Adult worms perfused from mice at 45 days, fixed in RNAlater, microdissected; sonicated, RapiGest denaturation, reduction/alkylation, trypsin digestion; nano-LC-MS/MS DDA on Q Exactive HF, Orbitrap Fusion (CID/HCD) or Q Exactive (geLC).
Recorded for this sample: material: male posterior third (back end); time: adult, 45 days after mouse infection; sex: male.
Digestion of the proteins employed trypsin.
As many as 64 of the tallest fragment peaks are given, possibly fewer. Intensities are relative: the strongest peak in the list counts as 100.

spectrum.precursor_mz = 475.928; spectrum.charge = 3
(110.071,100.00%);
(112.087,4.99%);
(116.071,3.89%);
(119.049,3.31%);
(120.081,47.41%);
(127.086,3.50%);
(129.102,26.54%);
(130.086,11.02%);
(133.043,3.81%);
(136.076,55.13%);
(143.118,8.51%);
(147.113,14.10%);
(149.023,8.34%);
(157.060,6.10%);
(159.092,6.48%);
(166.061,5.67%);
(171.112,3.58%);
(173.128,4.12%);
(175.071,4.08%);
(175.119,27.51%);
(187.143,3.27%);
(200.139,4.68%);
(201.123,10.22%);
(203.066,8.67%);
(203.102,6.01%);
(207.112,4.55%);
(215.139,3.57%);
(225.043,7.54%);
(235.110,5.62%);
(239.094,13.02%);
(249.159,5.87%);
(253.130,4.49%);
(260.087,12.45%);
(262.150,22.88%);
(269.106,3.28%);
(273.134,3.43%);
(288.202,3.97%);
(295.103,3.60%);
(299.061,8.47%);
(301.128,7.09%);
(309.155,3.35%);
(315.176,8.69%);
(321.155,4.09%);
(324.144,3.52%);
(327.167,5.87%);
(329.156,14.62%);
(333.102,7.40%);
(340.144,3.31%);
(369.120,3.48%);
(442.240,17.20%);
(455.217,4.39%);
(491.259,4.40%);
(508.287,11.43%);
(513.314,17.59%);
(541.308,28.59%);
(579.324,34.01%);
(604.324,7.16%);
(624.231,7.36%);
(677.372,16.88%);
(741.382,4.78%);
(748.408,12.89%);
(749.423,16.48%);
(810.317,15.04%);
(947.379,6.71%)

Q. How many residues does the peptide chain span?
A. The peptide is 13 residues long.

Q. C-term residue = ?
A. Arginine, i.e. R.

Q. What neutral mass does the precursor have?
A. 1424.762 Da, from (m/z − 1.00728) × 3.

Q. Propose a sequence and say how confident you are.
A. RGDLVHAGFANLR
Est. probability: 0.99

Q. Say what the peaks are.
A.
imm(H)	110.07
imm(F)	120.08
b5	541.31
y1	175.12
b5-18^2+	262.15
a5	513.31
b4	442.24
y6	677.37
b3	329.16
y7	748.41
imm(R-17)	112.09
y2	288.20